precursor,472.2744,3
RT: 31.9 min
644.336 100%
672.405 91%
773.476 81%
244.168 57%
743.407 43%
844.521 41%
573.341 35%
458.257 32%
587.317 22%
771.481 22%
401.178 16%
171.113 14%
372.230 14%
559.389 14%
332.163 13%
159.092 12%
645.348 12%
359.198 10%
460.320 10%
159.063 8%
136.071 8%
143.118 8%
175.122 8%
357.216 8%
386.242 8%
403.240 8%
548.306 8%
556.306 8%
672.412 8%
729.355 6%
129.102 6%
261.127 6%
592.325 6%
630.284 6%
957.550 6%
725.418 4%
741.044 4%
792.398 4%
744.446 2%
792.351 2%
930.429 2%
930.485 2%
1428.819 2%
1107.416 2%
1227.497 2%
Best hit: IKPYAVVWVDPK
How sure: 0.98
Modifications: none
Molecular formula: C70H107N15O16
Calculated monoisotopic mass: 1413.8020 Da
Error: -0.5 ppm
Share of listed intensity explained: 61%
Order not shown by the fragments: I1-K2, P3-A5, P11-K12
Peaks accounted for: y2 at 244.168; y3 at 359.198; y4 at 458.257; y5 at 644.336; y6 at 743.407; y10++ at 587.317; b5 at 573.341; b6 at 672.405; b7 at 771.481; b7++ at 386.242; b8 at 957.550; y1-H2O at 129.102; b5-NH3 at 556.306; int(AV-CO) at 143.118; int(AV) at 171.113; Imm-W at 159.092

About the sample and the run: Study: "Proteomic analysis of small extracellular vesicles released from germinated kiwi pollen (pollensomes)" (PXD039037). This sample is of Actinidia chinensis origin. Peptides were produced with trypsin as the protease. The data come from TripleTOF 6600.